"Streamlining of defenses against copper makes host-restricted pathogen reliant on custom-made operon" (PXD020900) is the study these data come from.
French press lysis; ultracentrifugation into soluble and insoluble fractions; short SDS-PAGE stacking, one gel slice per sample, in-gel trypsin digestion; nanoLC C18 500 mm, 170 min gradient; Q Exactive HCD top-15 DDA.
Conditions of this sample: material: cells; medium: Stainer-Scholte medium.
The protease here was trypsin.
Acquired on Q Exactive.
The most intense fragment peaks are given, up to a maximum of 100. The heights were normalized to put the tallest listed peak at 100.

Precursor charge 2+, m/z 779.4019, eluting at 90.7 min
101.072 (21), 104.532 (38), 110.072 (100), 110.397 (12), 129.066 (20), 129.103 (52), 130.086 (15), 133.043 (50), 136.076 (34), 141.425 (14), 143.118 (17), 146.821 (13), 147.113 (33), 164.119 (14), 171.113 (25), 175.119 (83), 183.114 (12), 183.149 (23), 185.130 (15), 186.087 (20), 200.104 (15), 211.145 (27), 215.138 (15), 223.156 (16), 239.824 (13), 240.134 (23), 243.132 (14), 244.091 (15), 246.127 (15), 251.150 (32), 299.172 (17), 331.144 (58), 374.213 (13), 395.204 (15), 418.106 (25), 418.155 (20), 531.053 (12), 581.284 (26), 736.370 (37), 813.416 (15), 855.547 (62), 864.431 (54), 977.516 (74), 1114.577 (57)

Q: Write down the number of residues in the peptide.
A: It contains 13 residues.

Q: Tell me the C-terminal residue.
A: R, arginine.

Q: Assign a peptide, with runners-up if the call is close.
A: VAC(+57.02)IHLQAYQAQR - 99%

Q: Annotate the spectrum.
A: 101.072 is immonium Q, 110.072 is immonium H, 133.043 is immonium C(cam), 136.076 is immonium Y, 143.118 is a2, 171.113 is b2, 175.119 is y1, 200.104 is int(QA), 223.156 is int(IH-CO), 251.150 is int(IH), 331.144 is b3, 374.213 is y3, 581.284 is b5, 736.370 is y6, 864.431 is y7, 977.516 is y8, 1114.577 is y9

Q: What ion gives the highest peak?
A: m/z: 110.072 | Ion: immonium H | Description: the immonium ion of histidine

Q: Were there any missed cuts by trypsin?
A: No site was missed.

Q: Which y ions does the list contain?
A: y1, y3, y6, y7, y8 and y9.